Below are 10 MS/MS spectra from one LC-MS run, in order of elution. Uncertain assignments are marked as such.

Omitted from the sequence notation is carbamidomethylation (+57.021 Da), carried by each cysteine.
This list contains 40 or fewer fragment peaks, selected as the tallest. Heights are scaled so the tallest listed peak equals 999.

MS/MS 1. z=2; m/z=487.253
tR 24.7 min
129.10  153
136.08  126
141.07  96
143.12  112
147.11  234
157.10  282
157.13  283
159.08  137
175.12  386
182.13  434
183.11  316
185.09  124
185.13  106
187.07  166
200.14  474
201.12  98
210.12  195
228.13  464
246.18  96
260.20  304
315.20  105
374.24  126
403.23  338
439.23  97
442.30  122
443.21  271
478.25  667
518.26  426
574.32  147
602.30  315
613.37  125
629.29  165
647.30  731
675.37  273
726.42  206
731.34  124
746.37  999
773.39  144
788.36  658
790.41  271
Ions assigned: nothing assigned
Candidates: no reliable match

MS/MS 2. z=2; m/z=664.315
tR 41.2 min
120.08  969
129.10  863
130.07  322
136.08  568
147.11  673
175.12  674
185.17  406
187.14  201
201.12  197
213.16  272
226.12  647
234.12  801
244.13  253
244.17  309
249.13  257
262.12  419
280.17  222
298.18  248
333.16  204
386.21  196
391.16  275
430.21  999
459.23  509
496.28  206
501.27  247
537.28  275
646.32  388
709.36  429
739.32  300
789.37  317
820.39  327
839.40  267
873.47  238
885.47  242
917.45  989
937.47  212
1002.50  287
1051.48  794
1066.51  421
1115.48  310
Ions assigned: nothing assigned
Candidates: unassigned

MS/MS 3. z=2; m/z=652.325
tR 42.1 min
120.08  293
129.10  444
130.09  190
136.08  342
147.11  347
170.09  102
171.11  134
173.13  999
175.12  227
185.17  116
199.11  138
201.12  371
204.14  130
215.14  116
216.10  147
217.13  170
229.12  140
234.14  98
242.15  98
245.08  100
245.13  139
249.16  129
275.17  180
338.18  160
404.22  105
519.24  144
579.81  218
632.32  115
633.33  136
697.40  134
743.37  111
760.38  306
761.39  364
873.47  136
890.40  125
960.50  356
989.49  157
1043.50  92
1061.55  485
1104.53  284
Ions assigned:
y1 +K: 147.11
y2 +G: 204.14
y4 +GE[Methyl]: 404.22
y5 +D: 519.24
y6 +L: 632.32
y7 +Q: 760.38
y8 +L: 873.47
b2 +SL: 201.12
y1-H2O: 129.10
y1-NH3: 130.09
y7-NH3: 743.37
a2: 173.13
Candidates:
  SLDDLQLDGE[Methyl]GK - 85%
  another sequence or form - 15%
Bond coverage: 8 of 11

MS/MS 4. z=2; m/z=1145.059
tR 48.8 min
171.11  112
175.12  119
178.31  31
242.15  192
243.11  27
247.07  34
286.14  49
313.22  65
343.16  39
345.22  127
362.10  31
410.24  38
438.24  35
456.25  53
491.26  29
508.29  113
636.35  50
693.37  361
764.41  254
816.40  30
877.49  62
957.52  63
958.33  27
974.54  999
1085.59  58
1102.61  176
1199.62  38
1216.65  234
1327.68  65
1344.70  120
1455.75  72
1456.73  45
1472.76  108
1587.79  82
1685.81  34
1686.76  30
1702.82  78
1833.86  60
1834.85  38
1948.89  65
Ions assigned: nothing assigned
Candidates: unidentified

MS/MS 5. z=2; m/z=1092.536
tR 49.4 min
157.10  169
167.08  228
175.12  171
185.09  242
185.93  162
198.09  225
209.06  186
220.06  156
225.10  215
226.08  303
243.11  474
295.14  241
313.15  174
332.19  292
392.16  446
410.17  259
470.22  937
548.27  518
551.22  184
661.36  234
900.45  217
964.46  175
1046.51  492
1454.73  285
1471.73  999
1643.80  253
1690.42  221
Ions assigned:
y3 +NAK: 332.19
y5 +SE: 548.27
y6 +L: 661.36
y9 +EQQ: 1046.51
y13: 1471.73
y15 +GD: 1643.80
b2 +QN: 243.11
y8-NH3: 900.45
b2-H2O: 225.10
b2-NH3: 226.08
b4-NH3: 410.17
internal PS-CO: 157.10
internal PS-H2O: 167.08
internal PS: 185.09
internal PNT-H2O: 295.14
internal PNT: 313.15
internal PSLGD: 470.22
Candidates:
  QNPSLGDPNTIEQQLSENAK selected as M+1 - 90%
Bond coverage: 7 of 19

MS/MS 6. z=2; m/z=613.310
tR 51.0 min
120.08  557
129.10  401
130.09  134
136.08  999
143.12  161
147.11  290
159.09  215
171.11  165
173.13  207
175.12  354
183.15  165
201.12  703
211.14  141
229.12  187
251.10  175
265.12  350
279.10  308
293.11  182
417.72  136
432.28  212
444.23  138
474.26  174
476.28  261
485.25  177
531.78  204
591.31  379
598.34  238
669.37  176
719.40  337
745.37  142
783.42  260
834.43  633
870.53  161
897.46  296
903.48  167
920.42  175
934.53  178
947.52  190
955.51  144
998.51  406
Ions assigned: nothing assigned
Candidates: unidentified

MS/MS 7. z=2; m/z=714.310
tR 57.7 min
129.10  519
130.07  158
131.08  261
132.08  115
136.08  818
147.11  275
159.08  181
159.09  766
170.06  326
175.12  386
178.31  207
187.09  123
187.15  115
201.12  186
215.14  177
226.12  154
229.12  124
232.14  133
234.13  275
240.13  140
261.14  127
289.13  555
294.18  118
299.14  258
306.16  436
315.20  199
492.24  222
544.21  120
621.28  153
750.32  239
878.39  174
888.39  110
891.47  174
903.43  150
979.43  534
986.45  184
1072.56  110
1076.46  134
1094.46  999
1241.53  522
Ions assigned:
y1 +R: 175.12
y2 +M: 306.16
y3 +W: 492.24
y4 +E: 621.28
y5 +E: 750.32
y6 +Q: 878.39
y7 +T: 979.43
y8 +D: 1094.46
y9 +F: 1241.53
y2-NH3: 289.13
immonium W: 159.09
Candidates:
  WFDTQEEWMR - 75%
  another sequence or form - 25%

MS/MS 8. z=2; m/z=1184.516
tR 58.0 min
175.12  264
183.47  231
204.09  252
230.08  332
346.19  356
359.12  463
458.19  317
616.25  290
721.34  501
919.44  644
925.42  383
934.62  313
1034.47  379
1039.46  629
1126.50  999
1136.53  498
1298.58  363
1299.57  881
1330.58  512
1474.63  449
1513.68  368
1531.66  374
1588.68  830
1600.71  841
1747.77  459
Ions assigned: nothing assigned
Candidates: no peptide assigned

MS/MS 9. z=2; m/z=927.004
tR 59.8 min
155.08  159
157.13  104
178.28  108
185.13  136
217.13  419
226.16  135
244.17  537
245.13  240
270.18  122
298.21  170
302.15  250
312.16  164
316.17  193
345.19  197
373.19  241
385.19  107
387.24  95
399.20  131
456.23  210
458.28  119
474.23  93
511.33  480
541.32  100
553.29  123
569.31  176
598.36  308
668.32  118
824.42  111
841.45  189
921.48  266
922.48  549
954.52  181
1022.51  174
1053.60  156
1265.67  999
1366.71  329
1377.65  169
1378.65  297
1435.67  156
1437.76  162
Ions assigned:
y2 +PK: 244.17
y5 +PGL: 511.33
y6 +S: 598.36
y8 +QN[Deamidated]: 841.45
y9 +I: 954.52
y10 +V: 1053.60
y12 +PD: 1265.67
y13 +T: 1366.71
y14 +A: 1437.76
y2-H2O: 226.16
y8-NH3: 824.42
b6-H2O: 569.31
internal GP: 155.08
internal PF-CO: 217.13
internal PF: 245.13
internal GPF: 302.15
internal PDV: 312.16
internal PFA: 316.17
internal GPFA: 373.19
Candidates:
  IGPFATPDVIQN[Deamidated]SPGLPK selected as M+1 - 70%
  IGPFATPDVIQ[Deamidated]NSPGLPK selected as M+1 - 5%
  another sequence or form - 25%

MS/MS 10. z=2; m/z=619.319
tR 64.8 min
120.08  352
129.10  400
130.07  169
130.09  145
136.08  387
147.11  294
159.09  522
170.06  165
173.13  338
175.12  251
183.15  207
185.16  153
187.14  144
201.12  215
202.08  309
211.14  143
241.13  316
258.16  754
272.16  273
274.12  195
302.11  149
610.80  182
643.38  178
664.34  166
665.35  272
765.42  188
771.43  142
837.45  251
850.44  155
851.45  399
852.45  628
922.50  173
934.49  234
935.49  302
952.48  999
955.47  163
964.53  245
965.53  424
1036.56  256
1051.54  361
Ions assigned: nothing assigned
Candidates: no peptide assigned

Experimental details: The enzyme used for digestion was trypsin. What were the spectra measured on? Orbitrap Fusion Lumos.